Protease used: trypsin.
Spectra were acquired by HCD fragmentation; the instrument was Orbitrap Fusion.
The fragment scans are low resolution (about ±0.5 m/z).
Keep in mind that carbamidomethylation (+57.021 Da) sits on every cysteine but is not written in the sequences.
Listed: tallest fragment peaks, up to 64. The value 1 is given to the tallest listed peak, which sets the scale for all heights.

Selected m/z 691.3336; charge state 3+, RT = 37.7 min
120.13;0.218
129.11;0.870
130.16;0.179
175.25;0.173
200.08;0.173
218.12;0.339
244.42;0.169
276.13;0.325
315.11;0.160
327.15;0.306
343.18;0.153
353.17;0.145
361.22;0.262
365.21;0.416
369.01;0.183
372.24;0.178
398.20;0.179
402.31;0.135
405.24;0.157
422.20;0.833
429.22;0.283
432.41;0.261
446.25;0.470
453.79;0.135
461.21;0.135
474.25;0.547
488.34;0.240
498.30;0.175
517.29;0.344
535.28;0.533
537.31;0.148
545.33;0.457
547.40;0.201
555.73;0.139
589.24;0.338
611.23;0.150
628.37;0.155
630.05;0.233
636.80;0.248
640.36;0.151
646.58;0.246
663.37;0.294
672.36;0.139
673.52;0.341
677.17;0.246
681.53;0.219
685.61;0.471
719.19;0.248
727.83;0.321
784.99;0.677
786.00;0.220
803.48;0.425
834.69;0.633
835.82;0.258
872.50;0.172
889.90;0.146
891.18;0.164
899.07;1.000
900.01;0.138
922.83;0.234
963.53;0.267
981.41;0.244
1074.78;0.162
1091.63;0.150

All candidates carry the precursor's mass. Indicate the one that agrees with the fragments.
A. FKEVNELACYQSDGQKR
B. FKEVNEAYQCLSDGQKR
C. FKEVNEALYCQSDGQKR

B
Looking at matched b and y ions, we get 12 for A, 16 for B and 11 for C.

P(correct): 99%
Peaks accounted for: imm F = 120.13, y1 = 175.25, b2 = 276.13, y7^2 = 402.31, b3 = 405.24, y4 = 488.34, b9^2 = 555.73, y11^2 = 663.37, y6-18 = 672.36, precursor-18^3 = 685.61, y12^2 = 727.83, y13^2 = 784.99, y7 = 803.48, y14^2 = 834.69, y15^2 = 899.07, b8 = 981.41, y9 = 1091.63